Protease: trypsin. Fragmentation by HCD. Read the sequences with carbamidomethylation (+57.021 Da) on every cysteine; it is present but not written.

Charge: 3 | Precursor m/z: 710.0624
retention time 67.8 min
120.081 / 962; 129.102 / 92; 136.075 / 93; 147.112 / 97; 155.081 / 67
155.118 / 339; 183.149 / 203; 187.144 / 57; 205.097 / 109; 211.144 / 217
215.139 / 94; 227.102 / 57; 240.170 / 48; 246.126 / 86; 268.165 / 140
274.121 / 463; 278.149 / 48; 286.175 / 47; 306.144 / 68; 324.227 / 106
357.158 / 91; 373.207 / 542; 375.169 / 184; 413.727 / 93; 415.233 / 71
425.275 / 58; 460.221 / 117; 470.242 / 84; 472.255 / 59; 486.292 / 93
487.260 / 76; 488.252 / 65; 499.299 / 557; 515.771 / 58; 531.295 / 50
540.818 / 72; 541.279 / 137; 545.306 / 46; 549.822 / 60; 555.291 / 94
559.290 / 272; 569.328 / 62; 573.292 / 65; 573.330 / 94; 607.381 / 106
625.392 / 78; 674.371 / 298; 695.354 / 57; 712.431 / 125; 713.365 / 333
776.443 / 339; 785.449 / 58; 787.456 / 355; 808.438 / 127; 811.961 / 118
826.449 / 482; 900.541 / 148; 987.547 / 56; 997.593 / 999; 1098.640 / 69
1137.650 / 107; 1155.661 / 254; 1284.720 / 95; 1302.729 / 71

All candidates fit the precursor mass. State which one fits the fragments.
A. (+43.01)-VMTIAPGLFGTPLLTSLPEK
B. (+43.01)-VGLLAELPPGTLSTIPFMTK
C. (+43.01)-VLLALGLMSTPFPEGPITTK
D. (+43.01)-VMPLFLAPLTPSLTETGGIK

Answer: A
Match counts for b and y ions: 20 for A, 1 for B, 2 for C and 2 for D.

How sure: 99%
Fragment assignments:
  997.593 y9
  120.081 immonium F
  499.299 y9 2+
  373.207 y3
  826.449 b8
  274.121 b2
  787.456 y7
  776.443 y15-H2O 2+
  713.365 b7
  674.371 y6
  559.290 b5
  1155.661 y11
  211.144 internal PL
  183.149 internal PL-CO
  375.169 b3
  900.541 y8
  268.165 internal PGL
  541.279 b5-H2O
  808.438 b8-H2O
  811.961 y16-H2O 2+
  205.097 internal FG
  1137.650 y11-H2O
  324.227 internal PLL
  147.112 y1
  1284.720 y12-H2O
  215.139 internal TI
  573.330 y5
  486.292 y4
  129.102 y1-H2O
  357.158 b3-H2O
  246.126 a2
  470.242 b4-H2O
  625.392 internal PLLTSL
  540.818 y10-H2O 2+
  415.233 internal PGLF
  1302.729 y12
  1098.640 y10
  306.144 internal FGT
  155.081 internal PG
  488.252 b4
  569.328 y11-H2O 2+
  549.822 y10 2+
  472.255 internal PGLFG
  785.449 y15 2+
  425.275 internal TPLL
  187.144 internal TI-CO
  695.354 b7-H2O
  227.102 internal PE
  531.295 a5
  286.175 internal TIA